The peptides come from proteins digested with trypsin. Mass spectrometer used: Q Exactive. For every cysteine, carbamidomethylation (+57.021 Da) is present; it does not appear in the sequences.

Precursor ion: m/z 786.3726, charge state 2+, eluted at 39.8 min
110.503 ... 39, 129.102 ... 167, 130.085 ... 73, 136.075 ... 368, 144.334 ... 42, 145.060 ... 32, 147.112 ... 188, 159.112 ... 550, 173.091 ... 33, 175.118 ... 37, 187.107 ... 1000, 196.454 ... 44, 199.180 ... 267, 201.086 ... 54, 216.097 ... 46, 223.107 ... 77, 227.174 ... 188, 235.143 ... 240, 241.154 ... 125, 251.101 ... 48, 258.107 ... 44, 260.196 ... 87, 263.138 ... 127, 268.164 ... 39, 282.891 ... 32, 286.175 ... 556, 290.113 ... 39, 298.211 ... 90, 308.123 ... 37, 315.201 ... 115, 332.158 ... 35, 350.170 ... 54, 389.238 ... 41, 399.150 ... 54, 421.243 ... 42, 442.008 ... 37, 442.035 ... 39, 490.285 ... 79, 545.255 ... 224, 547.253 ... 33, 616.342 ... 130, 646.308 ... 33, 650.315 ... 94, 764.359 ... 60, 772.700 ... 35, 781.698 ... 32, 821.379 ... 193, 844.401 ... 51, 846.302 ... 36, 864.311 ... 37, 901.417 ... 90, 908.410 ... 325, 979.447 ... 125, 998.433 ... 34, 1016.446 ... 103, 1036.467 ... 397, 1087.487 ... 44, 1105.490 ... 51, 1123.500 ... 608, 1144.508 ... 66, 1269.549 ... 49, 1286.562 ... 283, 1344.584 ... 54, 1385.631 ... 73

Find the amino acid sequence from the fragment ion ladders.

Charge 2+ and m/z 786.3726 put the neutral mass of the precursor at 1570.731 Da.

y ions read from the C-terminal end; the starting point is water plus a proton (19.018):
y1 147.112: +128.094 = K
y2 260.196: +113.084 = L/I
y3 389.238: +129.042 = E
y4 490.285: +101.047 = T
y5 650.315: +160.030 = C(+57.02)
y6 764.359: +114.044 = N
y7 821.379: +57.020 = G
y8 908.410: +87.031 = S
y9 979.447: +71.037 = A
y10 1036.467: +57.020 = G
y11 1123.500: +87.033 = S
y12 1286.562: +163.062 = Y
y13 1385.631: +99.069 = V
Subtract the last y ion from the whole peptide (MH+): 186.11 = a gap that could be S + V

Reading from the N-terminal end, the b series starts at a proton (1.007):
b2 187.107: +186.100 = a gap that could be S + V
b3 286.175: +99.068 = V

So far the sequence reads <186.100>VYSGASGNCTELK, with masses in place of the unread parts. Leu and Ile weigh the same, so both are written L.

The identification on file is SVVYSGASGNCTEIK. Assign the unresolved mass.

SV weighs 186.100, for the gap of 186.100.
Its calculated mass is 1570.730 Da, and the precursor gives 1570.731.

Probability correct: 0.99
Labelled peaks: 187.107 -> b(2), 1123.500 -> y(11), 286.175 -> b(3), 159.112 -> a(2), 1036.467 -> y(10), 136.075 -> Y immonium, 908.410 -> y(8), 1286.562 -> y(12), 235.143 -> int VY-CO, 821.379 -> y(7), 147.112 -> y(1), 129.102 -> y(1)-H2O, 263.138 -> int VY, 979.447 -> y(9), 650.315 -> y(5), 260.196 -> y(2), 490.285 -> y(4), 223.107 -> int YS-CO, 130.085 -> y(1)-NH3, 1385.631 -> y(13), 764.359 -> y(6), 350.170 -> int VYS, 1105.490 -> y(11)-H2O, 251.101 -> int YS, 216.097 -> int SGA, 389.238 -> y(3), 290.113 -> int YSG-H2O, 268.164 -> b(3)-H2O, 308.123 -> int YSG, 332.158 -> int VYS-H2O, 145.060 -> int SG